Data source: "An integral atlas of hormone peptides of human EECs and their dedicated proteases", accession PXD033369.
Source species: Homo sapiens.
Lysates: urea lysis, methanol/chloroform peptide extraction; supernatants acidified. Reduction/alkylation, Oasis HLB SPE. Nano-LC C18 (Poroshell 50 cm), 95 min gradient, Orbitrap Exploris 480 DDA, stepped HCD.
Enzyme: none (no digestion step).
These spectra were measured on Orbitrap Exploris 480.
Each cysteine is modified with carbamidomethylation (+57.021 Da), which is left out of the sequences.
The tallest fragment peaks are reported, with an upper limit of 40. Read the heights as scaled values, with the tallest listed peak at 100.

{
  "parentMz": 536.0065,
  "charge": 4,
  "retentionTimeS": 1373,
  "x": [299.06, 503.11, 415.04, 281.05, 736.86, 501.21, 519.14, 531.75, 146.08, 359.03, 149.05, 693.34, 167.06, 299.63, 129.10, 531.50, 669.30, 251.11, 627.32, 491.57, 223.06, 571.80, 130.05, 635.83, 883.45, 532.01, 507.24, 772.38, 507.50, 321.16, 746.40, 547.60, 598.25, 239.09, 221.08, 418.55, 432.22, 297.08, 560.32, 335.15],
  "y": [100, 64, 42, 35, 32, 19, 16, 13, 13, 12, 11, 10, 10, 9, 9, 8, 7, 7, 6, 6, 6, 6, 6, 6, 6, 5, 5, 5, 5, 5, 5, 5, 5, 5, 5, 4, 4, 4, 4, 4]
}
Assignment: DNRDPASDQMKHWKEQR
Estimated confidence: secure
PTMs: none | Theoretical neutral mass: 2139.9868 Da | Error: +4.7 ppm | Share of listed intensity explained: 32% | From protein: Catalase (CAT, P00432) | Species: Bos taurus | Order not shown by the fragments: D1-D4, M10-K11, E15-R17
Assignments: 251.11 = b(4)^2+ | 299.63 = b(5)^2+ | 335.15 = b(6)^2+ | 432.22 = y(3) | 491.57 = y(11)^3+ | 501.21 = b(4) | 531.50 = precursor-H2O^4+ | 531.75 = precursor-NH3^4+ | 547.60 = y(13)^3+ | 560.32 = y(4) | 571.80 = y(8)^2+ | 598.25 = b(5) | 627.32 = y(9)-NH3^2+ | 635.83 = y(9)^2+ | 669.30 = b(6) | 693.34 = y(10)^2+ | 736.86 = y(11)^2+ | 746.40 = y(5) | 772.38 = y(12)^2+ | 883.45 = y(6)